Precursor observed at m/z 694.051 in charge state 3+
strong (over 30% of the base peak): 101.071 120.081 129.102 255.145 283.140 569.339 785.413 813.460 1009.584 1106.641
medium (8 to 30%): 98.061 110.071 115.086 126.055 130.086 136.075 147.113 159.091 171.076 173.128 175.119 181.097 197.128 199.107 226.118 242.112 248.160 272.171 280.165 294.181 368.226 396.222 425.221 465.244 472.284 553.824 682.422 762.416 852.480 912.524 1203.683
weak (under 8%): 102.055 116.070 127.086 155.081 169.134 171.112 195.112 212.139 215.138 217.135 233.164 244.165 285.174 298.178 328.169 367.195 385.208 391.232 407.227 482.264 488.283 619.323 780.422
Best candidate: GPQLPTVSPPPPVMIPTVPR (0.99)
Mods: none
Elemental formula: C96H158N24O25S
Monoisotopic mass: 2079.1551 Da
Bond coverage: 14 of 19
Protein match: Microtubule associated protein 6 (MAP6, A0ABI7ZTN6)
Protein's organism: Felis catus
Residues the ladder does not order: G1-P2, P5-S8, T17-V18
Matched peaks:
imm. Q 101.071
a2 127.086
b2 155.081
PV-28 internal 169.134
PT-28 internal 171.112
y1 175.119
PT-18 internal 181.097
PP internal 195.112
PV internal 197.128
PT internal 199.107
PQ internal 226.118
a3 255.145
y2 272.171
PTV-18 internal 280.165
b3 283.140
y5^2 285.174
PPV internal 294.181
PTV internal 298.178
PVM internal 328.169
a4 368.226
PTVS internal 385.208
PPPV internal 391.232
b4 396.222
PPVM internal 425.221
y4 472.284
PPPPV internal 488.283
y10^2 553.824
y5 569.339
PPPPVM internal 619.323
y6 682.422
b8-18 762.416
b8 780.422
y7 813.460
y8 912.524
y9 1009.584
y10 1106.641
y11 1203.683

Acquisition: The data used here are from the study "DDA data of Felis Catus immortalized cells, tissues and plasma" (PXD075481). Organism of origin: Felis catus. The sample: material: brain tissue; health: healthy. Proteins were cut into peptides with trypsin. Run on Q Exactive HF, fragmented with HCD.